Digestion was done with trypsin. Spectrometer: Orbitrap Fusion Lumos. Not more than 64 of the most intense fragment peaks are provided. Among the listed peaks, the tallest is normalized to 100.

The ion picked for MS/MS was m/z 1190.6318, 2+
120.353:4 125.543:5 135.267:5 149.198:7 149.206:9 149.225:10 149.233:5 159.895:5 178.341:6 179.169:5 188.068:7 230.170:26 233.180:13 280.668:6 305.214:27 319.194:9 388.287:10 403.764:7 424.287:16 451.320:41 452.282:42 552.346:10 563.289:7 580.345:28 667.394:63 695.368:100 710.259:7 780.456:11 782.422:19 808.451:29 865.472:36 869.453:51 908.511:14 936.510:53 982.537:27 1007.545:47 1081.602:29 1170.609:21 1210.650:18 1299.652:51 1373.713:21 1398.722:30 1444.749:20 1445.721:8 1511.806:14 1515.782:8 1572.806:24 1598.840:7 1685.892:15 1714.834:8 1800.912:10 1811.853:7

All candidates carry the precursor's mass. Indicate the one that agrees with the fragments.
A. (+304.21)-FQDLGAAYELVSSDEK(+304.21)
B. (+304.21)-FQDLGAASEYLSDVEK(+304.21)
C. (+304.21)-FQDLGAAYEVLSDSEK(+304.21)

C, peptide (+304.21)-FQDLGAAYEVLSDSEK(+304.21).

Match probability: 99%
Annotation: 305.214 is cleaved tag, 424.287 is a1, 451.320 is y1, 452.282 is b1, 552.346 is a2, 580.345 is b2, 667.394 is y3, 695.368 is b3, 780.456 is a4, 782.422 is y4, 808.451 is b4, 865.472 is b5, 869.453 is y5, 908.511 is a6, 936.510 is b6, 982.537 is y6, 1007.545 is b7, 1081.602 is y7, 1170.609 is b8, 1210.650 is y8, 1299.652 is b9, 1373.713 is y9, 1398.722 is b10, 1444.749 is y10, 1511.806 is b11, 1515.782 is y11, 1572.806 is y12, 1598.840 is b12, 1685.892 is y13, 1800.912 is b14